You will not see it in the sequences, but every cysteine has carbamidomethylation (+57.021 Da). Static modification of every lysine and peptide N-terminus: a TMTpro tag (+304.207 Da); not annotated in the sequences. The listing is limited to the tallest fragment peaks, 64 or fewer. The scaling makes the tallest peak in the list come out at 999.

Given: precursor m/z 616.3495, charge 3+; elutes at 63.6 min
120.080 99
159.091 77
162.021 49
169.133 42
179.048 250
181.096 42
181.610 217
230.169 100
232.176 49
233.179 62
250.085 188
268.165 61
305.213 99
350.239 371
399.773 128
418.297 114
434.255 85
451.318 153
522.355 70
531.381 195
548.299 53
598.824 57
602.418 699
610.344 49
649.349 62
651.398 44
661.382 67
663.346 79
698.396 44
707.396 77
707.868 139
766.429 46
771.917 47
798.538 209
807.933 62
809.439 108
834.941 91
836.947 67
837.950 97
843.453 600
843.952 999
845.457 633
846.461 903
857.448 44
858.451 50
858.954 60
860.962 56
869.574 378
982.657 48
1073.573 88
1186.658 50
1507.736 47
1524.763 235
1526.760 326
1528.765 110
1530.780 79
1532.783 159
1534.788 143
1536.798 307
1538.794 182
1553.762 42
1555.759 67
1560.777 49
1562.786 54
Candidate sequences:
- ENLISALEEAK with a sodium ion in place of a proton (+21.982 Da); the site is not settled (prob. 40%)
Fragment assignments: 305.213 [intact tag], 434.255 [b1], 451.318 [y1], 522.355 [y2], 548.299 [b2], 610.344 [prec-H2O(3+)], 651.398 [y3], 661.382 [b3], 698.396 [y10-H2O(2+)], 707.396 [y10(2+)], 1073.573 [y7], 1186.658 [y8]

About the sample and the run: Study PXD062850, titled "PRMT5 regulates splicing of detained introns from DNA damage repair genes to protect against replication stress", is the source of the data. The sample was sourced from Homo sapiens. Recorded for this sample: material: Merkel cell carcinoma cells. Peptides were generated by digestion with trypsin. The peptide ions were fragmented by HCD; the mass spectrometer was Orbitrap Eclipse.